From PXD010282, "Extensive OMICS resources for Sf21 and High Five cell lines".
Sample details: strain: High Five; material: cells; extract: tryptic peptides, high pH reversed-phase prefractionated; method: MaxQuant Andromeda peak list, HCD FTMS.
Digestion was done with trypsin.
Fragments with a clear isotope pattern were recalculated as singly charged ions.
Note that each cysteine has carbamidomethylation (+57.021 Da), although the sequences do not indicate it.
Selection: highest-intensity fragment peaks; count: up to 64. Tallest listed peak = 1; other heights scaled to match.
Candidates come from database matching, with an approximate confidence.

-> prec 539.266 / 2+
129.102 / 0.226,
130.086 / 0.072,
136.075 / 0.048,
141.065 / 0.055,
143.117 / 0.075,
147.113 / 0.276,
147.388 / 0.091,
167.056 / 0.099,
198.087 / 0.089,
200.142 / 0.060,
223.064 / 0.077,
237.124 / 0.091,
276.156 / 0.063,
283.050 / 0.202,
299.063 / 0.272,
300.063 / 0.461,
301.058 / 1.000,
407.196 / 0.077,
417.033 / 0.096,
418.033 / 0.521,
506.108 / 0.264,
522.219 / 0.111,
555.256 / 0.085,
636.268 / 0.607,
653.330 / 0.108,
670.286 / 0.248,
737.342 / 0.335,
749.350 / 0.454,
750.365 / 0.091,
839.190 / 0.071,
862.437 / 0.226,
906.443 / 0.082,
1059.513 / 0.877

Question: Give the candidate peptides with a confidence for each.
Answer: QSILNDMEK (confidence 0.99)

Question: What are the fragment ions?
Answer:
ion	m/z
y1-H2O	129.102
y1-NH3	130.086
y1	147.113
b2-H2O	198.087
y2	276.156
y3	407.196
y4	522.219
y5	636.268
b6-H2O	653.330
y6	749.350
y7	862.437

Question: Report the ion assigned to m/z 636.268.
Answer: The peak at m/z 636.268 is the ion y5, which here means the last 5 residues (NDMEK), charge 1+.

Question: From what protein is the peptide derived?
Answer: Mid1-interacting protein 1A (LOC118276192, A0A9R0DEP5, Spodoptera frugiperda), residues 32 to 40 (not unique: other genes encoding it, 2).

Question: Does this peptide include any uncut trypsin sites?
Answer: No site was missed.